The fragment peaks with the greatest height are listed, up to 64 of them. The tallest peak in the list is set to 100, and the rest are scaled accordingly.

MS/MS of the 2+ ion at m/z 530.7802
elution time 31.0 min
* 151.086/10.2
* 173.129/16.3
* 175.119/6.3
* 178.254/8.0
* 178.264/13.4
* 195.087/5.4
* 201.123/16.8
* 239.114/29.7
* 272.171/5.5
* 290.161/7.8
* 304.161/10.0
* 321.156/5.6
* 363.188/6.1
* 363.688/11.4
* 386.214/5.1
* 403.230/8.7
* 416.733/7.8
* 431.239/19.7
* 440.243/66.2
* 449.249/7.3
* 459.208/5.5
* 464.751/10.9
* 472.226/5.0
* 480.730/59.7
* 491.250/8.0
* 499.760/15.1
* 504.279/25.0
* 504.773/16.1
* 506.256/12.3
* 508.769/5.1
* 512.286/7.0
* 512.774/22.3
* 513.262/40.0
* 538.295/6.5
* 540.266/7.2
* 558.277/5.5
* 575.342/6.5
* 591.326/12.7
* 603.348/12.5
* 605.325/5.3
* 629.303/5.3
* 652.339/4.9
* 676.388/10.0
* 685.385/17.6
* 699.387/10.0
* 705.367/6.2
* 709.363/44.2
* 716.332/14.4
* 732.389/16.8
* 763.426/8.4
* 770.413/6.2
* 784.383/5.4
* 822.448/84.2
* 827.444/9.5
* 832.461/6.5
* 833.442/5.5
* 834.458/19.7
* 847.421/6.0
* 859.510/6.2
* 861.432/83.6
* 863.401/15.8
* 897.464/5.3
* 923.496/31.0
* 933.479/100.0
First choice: HTLGNSLRY (prob. 99%)
Modified residues: none
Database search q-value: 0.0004
Protein match: DNA-directed RNA polymerases I and III subunit RPAC2 (POLR1D, P0DPB6)
Location: 49-57
Species: Homo sapiens
Order taken from the database: S6-R8
Annotated peaks: 822.448: y7, 440.243: b8++, 709.363: y6, 923.496: y8, 239.114: b2, 431.239: b8-H2O++, 538.295: y4, 705.367: b7-H2O, 321.156: y2-NH3, 652.339: y5
Probable second peptide in the scan: TVEEVTVER/2 at m/z 531.28, with 175.119: y1, 201.123: b2, 304.161: y2, 403.230: y3, 459.208: b4, 504.279: y4, 558.277: b5, 603.348: y5, 732.389: y6, 861.432: y7

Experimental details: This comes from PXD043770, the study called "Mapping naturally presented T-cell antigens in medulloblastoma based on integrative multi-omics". Sample organism: Homo sapiens. Recorded for this sample: material: brain tumor tissue; clinical group: medulloblastoma; extract: HLA class I immunoprecipitation (W6/32). The spectra come from peptides that were not subjected to protease digestion. Tandem mass spectra were obtained on Orbitrap Fusion Lumos by means of CID fragmentation.